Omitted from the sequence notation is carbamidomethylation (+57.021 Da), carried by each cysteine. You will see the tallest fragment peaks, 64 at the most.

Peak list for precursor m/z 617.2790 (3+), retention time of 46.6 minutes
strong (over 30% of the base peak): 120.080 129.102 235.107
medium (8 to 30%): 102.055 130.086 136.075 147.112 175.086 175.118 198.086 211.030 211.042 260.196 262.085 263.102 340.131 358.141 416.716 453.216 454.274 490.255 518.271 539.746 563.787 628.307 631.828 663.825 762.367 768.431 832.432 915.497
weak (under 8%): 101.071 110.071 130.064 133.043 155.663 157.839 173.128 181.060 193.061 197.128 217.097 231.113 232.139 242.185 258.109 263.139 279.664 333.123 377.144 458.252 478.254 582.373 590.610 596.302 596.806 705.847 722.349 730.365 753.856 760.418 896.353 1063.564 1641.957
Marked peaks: Imm-E (102.06), Imm-F (120.08), y1 (175.12), a2 (235.11), b2 (263.10), int. NM[+15.9949]A (333.12), b3 (377.14), y7^2+ (416.72), y4-64 (454.27), y8-64^2+ (458.25), y8^2+ (490.26), y4 (518.27), y9^2+ (563.79), y5-64 (582.37), y10^2+ (628.31), y11-64^2+ (631.83), y11^2+ (663.83), y7-64 (768.43), y7 (832.43), y8-64 (915.50)
Putative peptide: DFNM[+15.9949]AEFFGEKPVM[+15.9949]R
Confidence: 0.99
Competing matches: none
Calculated mass: 1848.8175 Da
Precursor mass error: -1.3 ppm
Bonds covered: 9 of 14
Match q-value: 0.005
Measured neutral mass: 1848.815 Da

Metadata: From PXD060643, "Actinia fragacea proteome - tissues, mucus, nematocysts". The biological source of the sample is Actinia fragacea. Enzyme used for proteolysis: trypsin. Fragmentation: HCD; instrument: Q Exactive HF.